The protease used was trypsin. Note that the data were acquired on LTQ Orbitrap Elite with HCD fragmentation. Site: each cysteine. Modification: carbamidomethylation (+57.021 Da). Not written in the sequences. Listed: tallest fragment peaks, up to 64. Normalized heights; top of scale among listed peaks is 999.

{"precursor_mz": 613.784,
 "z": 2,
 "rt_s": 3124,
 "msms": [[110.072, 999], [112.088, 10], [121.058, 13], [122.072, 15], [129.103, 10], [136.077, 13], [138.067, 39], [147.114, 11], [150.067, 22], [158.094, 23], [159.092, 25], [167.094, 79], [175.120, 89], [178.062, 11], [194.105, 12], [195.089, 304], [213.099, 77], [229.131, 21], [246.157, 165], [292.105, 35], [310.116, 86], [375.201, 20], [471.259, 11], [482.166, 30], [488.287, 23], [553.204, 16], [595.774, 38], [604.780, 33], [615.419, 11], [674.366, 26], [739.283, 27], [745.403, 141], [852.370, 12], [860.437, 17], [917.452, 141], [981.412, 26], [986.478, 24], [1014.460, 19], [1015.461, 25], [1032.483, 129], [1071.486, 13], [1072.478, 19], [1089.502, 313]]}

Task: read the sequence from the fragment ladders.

The 2+ precursor ion, m/z 613.784, has neutral mass 1225.553 Da.

y ladder, read from the C-terminal end, beginning with water plus a proton (19.018):
y1 175.120: +156.102 = R
y2 246.157: +71.037 = A
y3 375.201: +129.044 = E
y4 488.287: +113.086 = L/I
y5 674.366: +186.079 = W
y6 745.403: +71.037 = A
y7 860.437: +115.034 = D
y8 917.452: +57.015 = G
y9 1032.483: +115.031 = a mass that would fit D
y10 1089.502: +57.019 = G
Last y ion to MH+: 137.06 = H

b ladder (N-terminus first), start = proton (1.007):
b2 195.089: +194.082 = a gap that fits G + H (order open)
b3 310.116: +115.027 = a mass that would fit D
b5 482.166: +172.050 = a gap that fits D + G (order open)
b6 553.204: +71.038 = A
b7 739.283: +186.079 = W
b8 852.370: +113.087 = L/I
b9 981.412: +129.042 = E
End of the b ladder to MH+ - H2O: 227.14 = a gap that fits A + R, or L/I + N, or Q + V (order open)

Result: HG[115.027 Da]GDAWLEAR, incomplete where a mass is shown. I and L are not distinguished.

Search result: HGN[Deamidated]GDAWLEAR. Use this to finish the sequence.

The gap of 115.027 is N[Deamidated], calculated 115.027.
Calculated mass 1225.548 Da; observed 1225.553 Da.

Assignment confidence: 99%
Ion assignments:
110.072	H immonium
112.088	R-17 immonium
158.094	y1-17
159.092	W immonium
167.094	a2
175.120	y1
195.089	b2
229.131	y2-17
246.157	y2
292.105	b3-18
310.116	b3
375.201	y3
471.259	y4-17
482.166	b5
488.287	y4
553.204	b6
604.780	parent-18(2+)
674.366	y5
739.283	b7
745.403	y6
852.370	b8
860.437	y7
917.452	y8
981.412	b9
1015.461	y9-17
1032.483	y9
1071.486	y10-18
1072.478	y10-17
1089.502	y10